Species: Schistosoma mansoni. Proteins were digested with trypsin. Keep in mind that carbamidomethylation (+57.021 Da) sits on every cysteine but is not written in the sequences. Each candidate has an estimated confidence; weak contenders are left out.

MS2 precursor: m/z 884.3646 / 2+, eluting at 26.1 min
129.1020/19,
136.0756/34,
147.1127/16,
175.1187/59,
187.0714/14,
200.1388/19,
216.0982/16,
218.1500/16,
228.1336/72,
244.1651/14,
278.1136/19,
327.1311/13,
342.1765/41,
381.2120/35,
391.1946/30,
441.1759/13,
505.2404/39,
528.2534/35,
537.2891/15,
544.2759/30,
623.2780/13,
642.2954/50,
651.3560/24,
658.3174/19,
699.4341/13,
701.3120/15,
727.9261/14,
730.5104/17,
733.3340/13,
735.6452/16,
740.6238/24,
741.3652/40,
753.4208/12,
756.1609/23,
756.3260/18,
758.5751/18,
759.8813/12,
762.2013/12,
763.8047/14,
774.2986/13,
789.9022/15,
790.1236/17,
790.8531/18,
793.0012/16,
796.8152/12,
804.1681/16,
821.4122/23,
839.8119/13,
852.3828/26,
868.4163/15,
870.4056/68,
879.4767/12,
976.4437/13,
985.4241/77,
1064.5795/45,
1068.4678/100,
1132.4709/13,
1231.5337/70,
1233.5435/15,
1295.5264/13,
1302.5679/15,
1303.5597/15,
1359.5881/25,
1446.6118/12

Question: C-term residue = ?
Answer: R, that is, arginine.

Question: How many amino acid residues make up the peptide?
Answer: 16 residues in total.

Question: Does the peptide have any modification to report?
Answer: Yes. Mods: oxidation on M8.

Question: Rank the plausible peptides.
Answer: AGESGAYM(ox)DEVNHTDR (confidence 0.99)

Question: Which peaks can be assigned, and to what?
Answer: [(175.1187, "y1+"), (391.1946, "y3+"), (528.2534, "y4+"), (642.2954, "y5+"), (741.3652, "y6+"), (870.4056, "y7+"), (985.4241, "y8+"), (1132.4709, "y9+"), (1295.5264, "y10+"), (1068.4678, "y9-CH4SO+"), (1231.5337, "y10-CH4SO+"), (1302.5679, "y11-CH4SO+"), (1359.5881, "y12-CH4SO+"), (327.1311, "b4-H2O+"), (216.0982, "int SGA"), (136.0756, "immonium Y")]

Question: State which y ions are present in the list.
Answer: y1, y3, y4, y5, y6, y7, y8, y9 and y10.

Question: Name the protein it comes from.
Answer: ANK_REP_REGION domain-containing protein (A0A3Q0KJ74), residues 182 to 197.

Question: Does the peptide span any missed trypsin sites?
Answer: Missed cleavages: none.